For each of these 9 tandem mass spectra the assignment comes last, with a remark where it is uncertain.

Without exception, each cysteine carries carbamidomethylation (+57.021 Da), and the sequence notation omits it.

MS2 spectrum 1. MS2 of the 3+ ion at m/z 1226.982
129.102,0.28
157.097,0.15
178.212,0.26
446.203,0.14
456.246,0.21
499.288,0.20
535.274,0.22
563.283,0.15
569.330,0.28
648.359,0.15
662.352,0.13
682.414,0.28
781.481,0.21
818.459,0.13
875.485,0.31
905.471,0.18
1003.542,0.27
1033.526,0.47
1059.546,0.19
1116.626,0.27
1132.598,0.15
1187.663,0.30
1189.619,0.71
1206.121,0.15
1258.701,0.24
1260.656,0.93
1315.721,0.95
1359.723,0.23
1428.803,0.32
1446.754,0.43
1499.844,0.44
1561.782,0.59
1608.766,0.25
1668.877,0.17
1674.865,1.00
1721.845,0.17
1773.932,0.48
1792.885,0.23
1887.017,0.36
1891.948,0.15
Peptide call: none found

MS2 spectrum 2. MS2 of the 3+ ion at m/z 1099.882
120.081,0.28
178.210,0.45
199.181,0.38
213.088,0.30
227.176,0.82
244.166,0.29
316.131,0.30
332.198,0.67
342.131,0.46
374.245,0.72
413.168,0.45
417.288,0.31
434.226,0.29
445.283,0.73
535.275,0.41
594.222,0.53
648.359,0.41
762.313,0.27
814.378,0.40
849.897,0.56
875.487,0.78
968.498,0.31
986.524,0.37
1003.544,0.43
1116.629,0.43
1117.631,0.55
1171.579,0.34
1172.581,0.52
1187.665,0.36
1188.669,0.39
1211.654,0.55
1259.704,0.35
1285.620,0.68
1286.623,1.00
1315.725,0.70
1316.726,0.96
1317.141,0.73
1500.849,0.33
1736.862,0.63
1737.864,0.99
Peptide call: unknown

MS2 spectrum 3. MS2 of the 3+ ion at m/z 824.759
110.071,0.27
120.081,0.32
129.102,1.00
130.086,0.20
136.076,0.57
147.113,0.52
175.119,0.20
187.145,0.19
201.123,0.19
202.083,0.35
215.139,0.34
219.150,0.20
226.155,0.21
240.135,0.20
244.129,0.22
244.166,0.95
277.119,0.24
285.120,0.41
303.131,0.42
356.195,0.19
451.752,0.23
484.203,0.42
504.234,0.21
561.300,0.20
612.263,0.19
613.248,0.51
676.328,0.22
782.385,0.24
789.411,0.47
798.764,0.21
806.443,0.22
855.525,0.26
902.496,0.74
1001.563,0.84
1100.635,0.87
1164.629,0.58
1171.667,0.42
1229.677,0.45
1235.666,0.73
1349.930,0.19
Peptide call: unassigned

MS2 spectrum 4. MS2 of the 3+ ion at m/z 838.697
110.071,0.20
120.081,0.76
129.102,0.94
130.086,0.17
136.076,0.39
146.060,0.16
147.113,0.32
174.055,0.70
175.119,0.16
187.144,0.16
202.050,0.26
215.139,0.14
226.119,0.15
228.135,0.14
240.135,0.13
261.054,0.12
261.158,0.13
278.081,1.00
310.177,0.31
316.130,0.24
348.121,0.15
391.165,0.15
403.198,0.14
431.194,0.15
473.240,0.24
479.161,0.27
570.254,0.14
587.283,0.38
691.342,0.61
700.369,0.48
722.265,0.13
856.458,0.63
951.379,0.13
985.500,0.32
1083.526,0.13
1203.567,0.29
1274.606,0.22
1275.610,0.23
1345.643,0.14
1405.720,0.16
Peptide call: none found

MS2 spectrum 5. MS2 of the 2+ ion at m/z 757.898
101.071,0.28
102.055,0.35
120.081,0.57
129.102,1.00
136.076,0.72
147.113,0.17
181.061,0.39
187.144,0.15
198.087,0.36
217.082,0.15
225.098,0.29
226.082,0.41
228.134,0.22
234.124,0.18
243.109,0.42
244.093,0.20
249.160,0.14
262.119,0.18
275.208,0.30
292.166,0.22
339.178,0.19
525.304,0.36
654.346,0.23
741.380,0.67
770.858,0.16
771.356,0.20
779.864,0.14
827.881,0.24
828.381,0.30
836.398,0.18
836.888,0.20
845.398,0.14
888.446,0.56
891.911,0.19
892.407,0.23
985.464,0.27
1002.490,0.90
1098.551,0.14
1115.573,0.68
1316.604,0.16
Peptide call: (ac)-NQILNFSESYKK as its M+2 isotope
Match confidence: high
Formula: C68H105N17O22
Peak identities: 129.102 -> y1-H2O; 1002.490 -> y8; 136.076 -> imm Y; 1115.573 -> y9; 741.380 -> y6; 120.081 -> imm F; 888.446 -> y7; 525.304 -> y4; 102.055 -> imm E; 275.208 -> y2; 101.071 -> imm Q; 985.464 -> y8-NH3; 654.346 -> y5; 228.134 -> int LN; 292.166 -> int YK; 234.124 -> int NF-CO; 262.119 -> int NF; 147.113 -> y1; 217.082 -> int SE; 1098.551 -> y9-NH3

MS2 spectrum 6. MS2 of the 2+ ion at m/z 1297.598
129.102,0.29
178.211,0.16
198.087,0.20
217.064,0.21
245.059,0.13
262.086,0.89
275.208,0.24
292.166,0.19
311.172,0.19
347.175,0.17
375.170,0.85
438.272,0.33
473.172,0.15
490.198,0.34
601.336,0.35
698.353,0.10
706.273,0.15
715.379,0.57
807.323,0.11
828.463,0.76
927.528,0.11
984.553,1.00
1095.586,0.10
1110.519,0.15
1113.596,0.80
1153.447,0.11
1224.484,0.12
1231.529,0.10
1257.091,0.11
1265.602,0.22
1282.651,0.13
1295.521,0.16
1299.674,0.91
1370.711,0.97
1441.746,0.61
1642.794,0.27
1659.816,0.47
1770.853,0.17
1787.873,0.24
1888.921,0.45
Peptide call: M(ox)NIDTDTQW(ox)AAW(ox)EGVLNYYKK
Match confidence: very high
Formula: C116H168N28O38S
Peak identities: 984.553 -> y8; 262.086 -> b2; 375.170 -> b3; 1113.596 -> y9; 828.463 -> y6; 715.379 -> y5; 1659.816 -> y13; 1888.921 -> y15; 601.336 -> y4; 490.198 -> b4; 438.272 -> y3; 129.102 -> y1-H2O; 1642.794 -> y13-NH3; 1787.873 -> y14; 275.208 -> y2; 1265.602 -> prec-CH4SO++; 198.087 -> b2-CH4SO; 292.166 -> int YK; 311.172 -> b3-CH4SO; 347.175 -> a3; 1770.853 -> y14-NH3; 473.172 -> b4-NH3; 706.273 -> b6; 1110.519 -> y18++; 245.059 -> b2-NH3; 807.323 -> b7; 927.528 -> y7; 1095.586 -> y9-H2O; 698.353 -> y5-NH3

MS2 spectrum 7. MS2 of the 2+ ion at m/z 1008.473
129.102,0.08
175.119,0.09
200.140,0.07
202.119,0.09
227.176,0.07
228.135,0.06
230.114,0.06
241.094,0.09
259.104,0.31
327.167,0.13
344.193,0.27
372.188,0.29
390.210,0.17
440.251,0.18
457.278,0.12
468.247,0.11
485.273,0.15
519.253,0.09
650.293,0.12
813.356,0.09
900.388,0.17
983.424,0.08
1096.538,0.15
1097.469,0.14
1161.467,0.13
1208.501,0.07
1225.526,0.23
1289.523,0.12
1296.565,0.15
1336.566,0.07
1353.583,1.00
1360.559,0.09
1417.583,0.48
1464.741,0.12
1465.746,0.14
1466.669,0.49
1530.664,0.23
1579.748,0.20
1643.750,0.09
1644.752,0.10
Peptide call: GSNILLGAQNM(ox)SYMESGAR as its M+1 isotope
Match confidence: very high
Formula: C82H135N25O30S2
Peak identities: 1353.583 -> y13-CH4SO; 1466.669 -> y14-CH4SO; 1417.583 -> y13; 259.104 -> b3; 372.188 -> b4; 344.193 -> a4; 1530.664 -> y14; 1225.526 -> y11-CH4SO; 1579.748 -> y15-CH4SO; 900.388 -> y8; 390.210 -> y4; 1296.565 -> y12-CH4SO; 485.273 -> b5; 1097.469 -> y10-CH4SO; 1161.467 -> y10; 1289.523 -> y11; 457.278 -> a5; 650.293 -> y6; 468.247 -> b5-NH3; 1644.752 -> y15 isotope; 1360.559 -> y12; 1643.750 -> y15; 175.119 -> y1; 519.253 -> y5; 241.094 -> b3-H2O; 813.356 -> y7; 983.424 -> y9-CH4SO; 200.140 -> int NI-CO; 227.176 -> int IL; 228.135 -> int NI

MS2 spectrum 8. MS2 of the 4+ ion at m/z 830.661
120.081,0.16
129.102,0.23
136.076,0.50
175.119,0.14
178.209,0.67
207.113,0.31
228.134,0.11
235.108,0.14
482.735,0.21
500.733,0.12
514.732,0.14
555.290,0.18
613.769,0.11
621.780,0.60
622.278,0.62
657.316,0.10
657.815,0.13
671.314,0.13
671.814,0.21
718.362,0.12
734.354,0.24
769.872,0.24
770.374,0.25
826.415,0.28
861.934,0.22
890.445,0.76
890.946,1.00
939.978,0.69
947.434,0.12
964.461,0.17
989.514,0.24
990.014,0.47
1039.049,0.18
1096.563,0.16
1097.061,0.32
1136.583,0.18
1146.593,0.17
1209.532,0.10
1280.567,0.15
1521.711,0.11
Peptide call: none found

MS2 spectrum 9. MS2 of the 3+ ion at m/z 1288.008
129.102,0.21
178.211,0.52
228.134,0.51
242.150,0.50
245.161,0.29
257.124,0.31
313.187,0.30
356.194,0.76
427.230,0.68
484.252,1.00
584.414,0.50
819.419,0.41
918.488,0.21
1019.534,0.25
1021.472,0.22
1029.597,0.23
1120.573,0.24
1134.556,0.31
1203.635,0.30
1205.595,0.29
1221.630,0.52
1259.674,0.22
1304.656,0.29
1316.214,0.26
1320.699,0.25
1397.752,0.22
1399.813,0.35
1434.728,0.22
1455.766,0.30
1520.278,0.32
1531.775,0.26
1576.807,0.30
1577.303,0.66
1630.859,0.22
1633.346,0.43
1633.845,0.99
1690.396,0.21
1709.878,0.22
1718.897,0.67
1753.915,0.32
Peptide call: no confident match

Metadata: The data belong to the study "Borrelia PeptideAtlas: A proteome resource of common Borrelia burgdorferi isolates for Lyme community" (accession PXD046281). In terms of species, the sample is from Borreliella burgdorferi. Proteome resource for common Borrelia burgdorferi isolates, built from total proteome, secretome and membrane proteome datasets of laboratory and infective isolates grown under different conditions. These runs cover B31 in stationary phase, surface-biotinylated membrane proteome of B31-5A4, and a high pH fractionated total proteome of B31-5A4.